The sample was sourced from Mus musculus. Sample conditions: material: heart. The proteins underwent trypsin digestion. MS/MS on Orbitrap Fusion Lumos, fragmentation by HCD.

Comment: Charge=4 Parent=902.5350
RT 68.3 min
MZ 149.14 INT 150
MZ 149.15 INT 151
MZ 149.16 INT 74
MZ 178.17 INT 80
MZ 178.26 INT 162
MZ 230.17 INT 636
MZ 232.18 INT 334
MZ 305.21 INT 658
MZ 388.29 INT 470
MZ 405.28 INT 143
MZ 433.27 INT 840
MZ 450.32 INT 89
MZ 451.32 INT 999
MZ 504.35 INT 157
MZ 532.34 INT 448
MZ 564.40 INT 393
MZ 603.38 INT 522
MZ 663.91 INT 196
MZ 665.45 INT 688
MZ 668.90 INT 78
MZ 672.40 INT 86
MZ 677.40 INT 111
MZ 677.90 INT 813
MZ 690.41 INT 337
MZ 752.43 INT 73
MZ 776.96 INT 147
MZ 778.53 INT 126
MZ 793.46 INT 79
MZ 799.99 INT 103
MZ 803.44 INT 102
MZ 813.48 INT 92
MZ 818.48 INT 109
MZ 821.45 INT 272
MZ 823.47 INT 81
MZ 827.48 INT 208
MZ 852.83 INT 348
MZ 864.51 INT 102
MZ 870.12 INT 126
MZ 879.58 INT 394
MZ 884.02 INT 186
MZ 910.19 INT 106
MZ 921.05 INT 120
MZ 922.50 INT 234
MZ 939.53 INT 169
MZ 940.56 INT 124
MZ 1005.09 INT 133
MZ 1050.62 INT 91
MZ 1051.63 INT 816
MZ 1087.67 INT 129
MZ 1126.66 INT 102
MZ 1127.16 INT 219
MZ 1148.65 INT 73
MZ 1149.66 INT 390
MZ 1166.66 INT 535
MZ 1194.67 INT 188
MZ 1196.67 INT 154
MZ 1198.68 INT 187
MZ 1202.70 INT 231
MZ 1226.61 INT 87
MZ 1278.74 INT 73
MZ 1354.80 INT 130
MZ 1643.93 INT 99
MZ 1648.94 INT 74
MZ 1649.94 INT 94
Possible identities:
1. (tmtpro)-QVASMTK(tmtpro)PTTIIEK(tmtpro)N(deam)GDTITIK(tmtpro) (prob. 99%)
Modified residues: a TMTpro tag on the N-terminus, a TMTpro tag on K7, a TMTpro tag on K14, deamidation on N15 and a TMTpro tag on K22
Formula: C135[13C]28H280N30[15N]8O48S
Calculated monoisotopic mass: 3606.1060 Da
Share of listed intensity explained: 70%
Bonds covered: 19 of 21
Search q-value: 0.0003
Observed mass: 3606.111 Da
Annotation:
* 451.32 = y1
* 564.40 = y2
* 665.45 = y3
* 778.53 = y4
* 879.58 = y5
* 1051.63 = y7
* 1166.66 = y8
* 799.99 = y9++
* 864.51 = y10++
* 921.05 = y11++
* 1127.16 = y15++
* 433.27 = b1
* 532.34 = b2
* 603.38 = b3
* 690.41 = b4
* 821.45 = b5
* 922.50 = b6
* 1354.80 = b7
* 677.90 = b7++
* 776.96 = b9++
* 827.48 = b10++
* 884.02 = b11++
* 940.56 = b12++
* 1005.09 = b13++
* 1278.74 = b15++
* 852.83 = b15+++
* 910.19 = b17+++
* 1148.65 = y8-H2O
* 672.40 = b4-H2O
* 803.44 = b5-H2O
* 668.90 = b7-H2O++
* 818.48 = b10-H2O++
* 405.28 = a1
* 504.35 = a2
* 793.46 = a5
* 752.43 = int(SMTK(tmtpro))
* 305.21 = intact tag